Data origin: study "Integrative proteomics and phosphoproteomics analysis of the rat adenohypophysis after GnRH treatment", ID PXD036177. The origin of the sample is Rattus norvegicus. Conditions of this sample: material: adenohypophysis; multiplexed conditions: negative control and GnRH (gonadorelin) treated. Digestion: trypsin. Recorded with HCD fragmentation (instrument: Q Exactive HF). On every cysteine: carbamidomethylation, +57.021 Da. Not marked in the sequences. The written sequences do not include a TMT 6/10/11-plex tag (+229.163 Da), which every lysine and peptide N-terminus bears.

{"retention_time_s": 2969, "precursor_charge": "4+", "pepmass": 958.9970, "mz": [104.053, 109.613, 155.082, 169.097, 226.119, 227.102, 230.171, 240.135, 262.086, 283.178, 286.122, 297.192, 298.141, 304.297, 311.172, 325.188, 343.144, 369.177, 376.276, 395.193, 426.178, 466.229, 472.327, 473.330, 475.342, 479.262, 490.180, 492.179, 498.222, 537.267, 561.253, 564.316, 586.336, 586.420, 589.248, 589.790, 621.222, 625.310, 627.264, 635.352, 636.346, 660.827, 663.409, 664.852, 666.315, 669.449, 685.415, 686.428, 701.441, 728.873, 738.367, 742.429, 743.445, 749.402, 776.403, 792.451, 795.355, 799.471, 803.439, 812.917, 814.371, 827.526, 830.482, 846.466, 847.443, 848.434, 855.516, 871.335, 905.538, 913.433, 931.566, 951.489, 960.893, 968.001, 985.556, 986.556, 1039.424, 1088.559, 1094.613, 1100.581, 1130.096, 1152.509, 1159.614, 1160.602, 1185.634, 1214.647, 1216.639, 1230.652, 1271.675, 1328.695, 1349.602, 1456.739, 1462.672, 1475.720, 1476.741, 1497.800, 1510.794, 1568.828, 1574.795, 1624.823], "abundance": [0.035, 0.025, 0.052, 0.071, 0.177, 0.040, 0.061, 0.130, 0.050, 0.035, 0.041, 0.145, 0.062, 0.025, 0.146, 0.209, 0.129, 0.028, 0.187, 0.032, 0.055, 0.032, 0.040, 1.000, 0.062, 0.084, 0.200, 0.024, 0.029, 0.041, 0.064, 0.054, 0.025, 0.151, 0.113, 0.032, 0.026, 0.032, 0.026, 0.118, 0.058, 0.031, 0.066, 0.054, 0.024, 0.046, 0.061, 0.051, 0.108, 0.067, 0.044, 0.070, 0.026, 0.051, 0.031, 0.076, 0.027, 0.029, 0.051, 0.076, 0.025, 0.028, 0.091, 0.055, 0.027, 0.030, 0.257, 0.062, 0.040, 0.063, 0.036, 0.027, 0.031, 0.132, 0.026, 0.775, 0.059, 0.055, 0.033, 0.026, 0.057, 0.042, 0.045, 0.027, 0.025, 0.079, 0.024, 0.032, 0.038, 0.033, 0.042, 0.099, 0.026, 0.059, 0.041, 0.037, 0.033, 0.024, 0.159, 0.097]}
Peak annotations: y(1) +K at 376.276; y(2) +P at 473.330; y(3) +L at 586.420; y(4) +D at 701.441; y(5) +E at 830.482; y(7) +EE at 1088.559; y(8) +A at 1159.614; y(9) +A at 1230.652; y(11) +PE at 1456.739; y(11)^2+ at 728.873; y(13) +PA at 1624.823; y(13)^2+ at 812.917; y(14)^2+ +A at 848.434; y(17)^2+ +PAA at 968.001; y(21)^2+ at 1130.096; b(3) +IQD at 586.336; b(4) +V at 685.415; b(5) +G at 742.429; b(6) +L at 855.516; b(7) +M at 986.556; b(9) +PM at 1214.647; b(10) +G at 1271.675; b(11) +G at 1328.695; b(12) +M[Oxidation] at 1475.720; b(13) +V at 1574.795; b(13)-CH4SO at 1510.794; int. PG at 155.082; int. PA at 169.097; int. PGA at 226.119; int. PE at 227.102; int. PAA at 240.135; int. GGM[Oxidation] at 262.086; int. PMG at 286.122; int. APE at 298.141; int. PAAA at 311.172; int. VPGA at 325.188; int. PMGG at 343.144; int. APEA at 369.177; int. PAPE at 395.193; int. PAPEA at 466.229; int. PAAAPA at 479.262; int. PMGGM[Oxidation] at 490.180; int. PEAAE at 498.222; int. PAPEAA at 537.267; int. PMGGM[Oxidation]V at 589.248; int. PEAAEE at 627.264; M immonium at 104.053; cleaved tag at 230.171
Sequences that fit:
1. IQDVGLMPMGGM[Oxidation]VPGAVPAAAPAPEAAEEEDLPK, confident
Mods: oxidation on M12
Elemental formula: C162[13C]8H276N38[15N]2O53S3
Calculated mass: 3831.9503 Da
Precursor error: +2.2 ppm
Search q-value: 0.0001
Taxon: Rattus norvegicus
Measured neutral mass: 3831.959 Da